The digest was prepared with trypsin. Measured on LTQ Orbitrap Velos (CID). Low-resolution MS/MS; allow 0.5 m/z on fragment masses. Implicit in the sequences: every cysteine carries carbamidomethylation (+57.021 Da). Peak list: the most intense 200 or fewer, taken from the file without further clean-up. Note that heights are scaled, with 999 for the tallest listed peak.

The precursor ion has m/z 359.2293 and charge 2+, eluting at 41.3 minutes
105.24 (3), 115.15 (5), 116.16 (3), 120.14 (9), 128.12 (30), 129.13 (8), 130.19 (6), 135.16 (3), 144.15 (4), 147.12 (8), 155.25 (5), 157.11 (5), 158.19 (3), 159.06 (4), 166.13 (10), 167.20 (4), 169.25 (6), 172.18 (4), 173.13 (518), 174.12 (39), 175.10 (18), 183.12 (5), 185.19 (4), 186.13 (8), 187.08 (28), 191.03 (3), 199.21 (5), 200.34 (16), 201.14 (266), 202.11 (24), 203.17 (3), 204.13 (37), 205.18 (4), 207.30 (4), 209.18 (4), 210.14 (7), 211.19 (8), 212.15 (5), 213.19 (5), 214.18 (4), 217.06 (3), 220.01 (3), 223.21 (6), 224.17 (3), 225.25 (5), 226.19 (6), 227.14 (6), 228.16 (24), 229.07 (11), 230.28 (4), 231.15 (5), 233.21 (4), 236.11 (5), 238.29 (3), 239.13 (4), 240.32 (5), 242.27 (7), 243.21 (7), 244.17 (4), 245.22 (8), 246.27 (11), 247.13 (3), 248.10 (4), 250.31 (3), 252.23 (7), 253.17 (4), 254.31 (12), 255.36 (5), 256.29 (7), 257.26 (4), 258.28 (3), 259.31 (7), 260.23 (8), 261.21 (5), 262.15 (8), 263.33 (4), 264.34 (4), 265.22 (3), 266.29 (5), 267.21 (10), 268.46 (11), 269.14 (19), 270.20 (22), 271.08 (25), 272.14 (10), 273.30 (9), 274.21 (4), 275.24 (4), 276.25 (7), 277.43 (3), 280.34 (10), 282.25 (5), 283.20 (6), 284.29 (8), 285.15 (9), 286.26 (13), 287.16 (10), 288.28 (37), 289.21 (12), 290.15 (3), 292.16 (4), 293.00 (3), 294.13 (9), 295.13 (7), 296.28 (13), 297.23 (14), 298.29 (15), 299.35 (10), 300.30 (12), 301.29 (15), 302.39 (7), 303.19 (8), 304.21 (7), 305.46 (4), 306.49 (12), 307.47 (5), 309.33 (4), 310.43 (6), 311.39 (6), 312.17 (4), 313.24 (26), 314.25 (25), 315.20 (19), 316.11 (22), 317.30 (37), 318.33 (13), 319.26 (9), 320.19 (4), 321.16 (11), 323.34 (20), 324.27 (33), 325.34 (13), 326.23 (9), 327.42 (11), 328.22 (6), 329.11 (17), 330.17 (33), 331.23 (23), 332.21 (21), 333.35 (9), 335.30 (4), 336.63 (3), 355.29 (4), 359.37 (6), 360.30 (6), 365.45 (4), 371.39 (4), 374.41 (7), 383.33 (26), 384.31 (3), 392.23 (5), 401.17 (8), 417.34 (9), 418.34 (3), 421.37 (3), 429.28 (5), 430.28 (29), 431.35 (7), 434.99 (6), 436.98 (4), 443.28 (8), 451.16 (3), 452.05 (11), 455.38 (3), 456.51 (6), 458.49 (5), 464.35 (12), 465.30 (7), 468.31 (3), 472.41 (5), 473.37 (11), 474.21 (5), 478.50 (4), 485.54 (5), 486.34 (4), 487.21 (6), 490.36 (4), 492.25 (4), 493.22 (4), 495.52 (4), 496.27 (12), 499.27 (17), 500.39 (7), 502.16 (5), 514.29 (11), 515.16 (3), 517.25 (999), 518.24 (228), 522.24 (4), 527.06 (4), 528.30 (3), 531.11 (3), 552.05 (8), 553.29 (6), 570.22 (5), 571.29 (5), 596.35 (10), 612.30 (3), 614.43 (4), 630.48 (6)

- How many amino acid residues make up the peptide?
  It contains 7 residues.

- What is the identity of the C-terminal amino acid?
  Lysine (K).

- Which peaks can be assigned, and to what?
  * 204.13 = y2 +GK
* 317.30 = y3 +I
* 430.28 = y4 +L
* 517.25 = y5 +S
* 201.14 = b2 +SI
* 288.28 = b3 +S
* 187.08 = y2-NH3
* 270.20 = b3-H2O
* 383.33 = b4-H2O
* 173.13 = a2
* 384.31 = b4-H2O isotope
* 431.35 = y4 isotope
* 518.24 = y5 isotope

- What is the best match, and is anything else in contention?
  SISLIGK (confidence 99%)

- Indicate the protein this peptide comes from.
  Apolipophorins (apolpp, Q9V496), residues 1578 to 1584.

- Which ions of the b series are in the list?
  b2 and b3.

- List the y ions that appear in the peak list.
  y2, y3, y4 and y5.

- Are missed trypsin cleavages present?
  No missed cleavages.